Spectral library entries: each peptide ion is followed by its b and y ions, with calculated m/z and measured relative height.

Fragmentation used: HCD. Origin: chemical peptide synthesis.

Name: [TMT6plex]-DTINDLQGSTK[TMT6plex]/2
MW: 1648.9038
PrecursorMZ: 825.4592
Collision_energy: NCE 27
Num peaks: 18
345.197 36 b1
376.276 22 y1
446.245 19 b2
477.323 12 y2
559.329 26 b3
564.355 10 y3
621.377 37 y4
673.372 16 b4
749.435 19 y5
788.399 100 b5
862.520 80 y6
901.483 18 b6
977.547 13 y7
1029.541 22 b7
1091.589 24 y8
1173.595 3 b9
1204.673 8 y9
1305.721 11 y10

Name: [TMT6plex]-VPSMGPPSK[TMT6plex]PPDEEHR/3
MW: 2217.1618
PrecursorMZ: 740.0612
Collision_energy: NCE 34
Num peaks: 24
175.119 24 y1
312.178 36 y2
329.239 76 b1
440.201 4 y7++
441.220 7 y3
513.323 3 b3
570.263 30 y4
618.830 2 y8++
644.364 4 b4
670.394 32 b9++
701.385 11 b5
710.873 4 y10++
759.399 14 y11++
782.343 4 y6
787.910 15 y12++
824.960 19 b12++
853.430 4 y13++
879.396 33 y7
889.482 5 b13++
896.946 7 y14++
945.472 100 y15++
954.003 21 b14++
1022.532 8 b15++
1420.738 3 y10

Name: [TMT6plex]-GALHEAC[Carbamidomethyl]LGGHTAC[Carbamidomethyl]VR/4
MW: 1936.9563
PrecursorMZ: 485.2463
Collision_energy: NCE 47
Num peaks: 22
175.119 25 y1
274.187 7 y2
287.192 22 b1
304.690 46 b4++
358.229 100 b2
369.211 48 b5++
372.185 2 y6++
404.729 27 b6++
429.206 2 y8++
434.218 9 y3
471.313 95 b3
484.745 7 b7++
485.748 1 y9++
505.255 20 y4
606.303 21 y5
608.372 7 b4
737.414 2 b5
743.362 2 y6
800.383 2 y7
808.451 1 b6
857.405 7 y8
970.489 2 y9

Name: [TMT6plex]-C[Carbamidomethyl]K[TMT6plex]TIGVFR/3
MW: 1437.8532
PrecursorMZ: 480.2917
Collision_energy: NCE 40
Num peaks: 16
175.119 100 y1
322.187 11 y2
374.233 12 b2++
390.201 14 b1
421.256 5 y3
424.757 39 b3++
478.277 24 y4
481.299 47 b4++
509.810 95 b5++
525.337 8 y7++
559.344 19 b6++
591.361 15 y5
692.409 17 y6
747.459 2 b2
848.506 3 b3
1018.612 5 b5

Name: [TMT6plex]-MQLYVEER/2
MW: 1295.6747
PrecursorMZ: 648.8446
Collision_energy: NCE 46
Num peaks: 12
175.119 92 y1
304.162 43 y2
361.211 46 b1
433.204 5 y3
489.269 100 b2
532.273 6 y4
602.353 57 b3
695.336 5 y5
765.417 22 b4
808.420 4 y6
864.485 4 b5
936.479 2 y7

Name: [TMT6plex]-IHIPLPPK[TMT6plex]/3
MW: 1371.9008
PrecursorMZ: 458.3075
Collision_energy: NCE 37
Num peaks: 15
237.168 15 y2++
240.660 8 b2++
285.694 44 y3++
297.202 10 b3++
343.254 29 b1
345.729 9 b4++
376.276 49 y1
402.271 2 b5++
473.328 87 y2
480.313 100 b2
570.381 46 y3
593.397 53 b3
683.465 2 y4
690.450 3 b4
803.534 3 b5

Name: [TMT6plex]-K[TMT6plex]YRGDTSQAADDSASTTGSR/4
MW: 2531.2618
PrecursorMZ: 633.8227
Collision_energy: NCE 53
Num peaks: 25
175.119 70 y1
262.151 16 y2
294.218 10 b1++
319.172 43 y3
360.219 55 b5+++
375.749 7 b2++
393.901 5 b6+++
420.220 54 y4
422.912 6 b7+++
453.800 21 b3++
465.598 17 b8+++
482.311 7 b4++
521.268 41 y5
539.824 100 b5++
587.428 10 b1
608.300 67 y6
633.864 53 b7++
679.337 27 y7
697.893 47 b8++
733.412 10 b9++
750.491 6 b2
766.369 32 y8
826.444 9 b11++
881.396 9 y9
1266.721 7 b7

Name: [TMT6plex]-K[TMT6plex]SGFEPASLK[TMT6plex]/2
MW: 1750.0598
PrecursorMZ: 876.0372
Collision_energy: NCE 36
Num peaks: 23
376.276 80 y1
489.360 21 y2
504.300 7 b5++
552.826 5 b6++
576.392 31 y3
587.428 45 b1
588.345 11 b7++
631.861 9 b8++
647.429 8 y4
674.460 14 b2
688.403 7 b9++
731.482 12 b3
744.482 100 y5
873.524 12 y6
878.550 18 b4
1007.593 67 b5
1020.593 4 y7
1077.614 14 y8
1104.645 4 b6
1164.646 26 y9
1175.682 11 b7
1262.714 12 b8
1375.799 9 b9

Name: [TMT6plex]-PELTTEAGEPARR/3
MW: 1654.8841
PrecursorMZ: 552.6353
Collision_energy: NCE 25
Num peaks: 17
175.119 30 y1
250.159 76 y4++
343.191 9 y6++
378.709 100 y7++
456.266 12 b2
499.310 23 y4
544.278 10 y10++
569.350 10 b3
600.820 15 y11++
670.397 14 b4
685.374 12 y6
741.393 33 b12++
771.445 11 b5
900.488 55 b6
971.525 8 b7
1028.546 11 b8
1157.589 31 b9

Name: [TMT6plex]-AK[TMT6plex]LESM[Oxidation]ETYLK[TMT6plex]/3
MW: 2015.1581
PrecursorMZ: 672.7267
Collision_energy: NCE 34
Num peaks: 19
301.207 14 b1
329.736 19 b2++
376.276 90 y1
386.278 25 b3++
450.800 100 b4++
489.360 74 y2
494.316 61 b5++
567.833 17 b6++
632.355 31 b7++
652.423 71 y3
658.465 4 b2
682.878 31 b8++
753.471 46 y4
764.410 10 b9++
771.549 3 b3
820.952 8 b10++
882.513 19 y5
987.624 5 b5
1116.581 5 y7

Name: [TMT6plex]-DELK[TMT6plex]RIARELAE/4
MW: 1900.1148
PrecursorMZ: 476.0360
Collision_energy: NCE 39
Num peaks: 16
148.060 100 y1
219.098 38 y2
345.197 90 b1
367.566 32 b5+++
428.940 8 b7+++
472.794 35 b4++
474.240 75 b2
476.635 62 y10+++
479.277 5 y8++
480.973 10 b8+++
519.649 90 y11+++
523.987 15 b9+++
561.682 10 b10+++
585.361 10 b11+++
688.362 30 y6
801.446 32 y7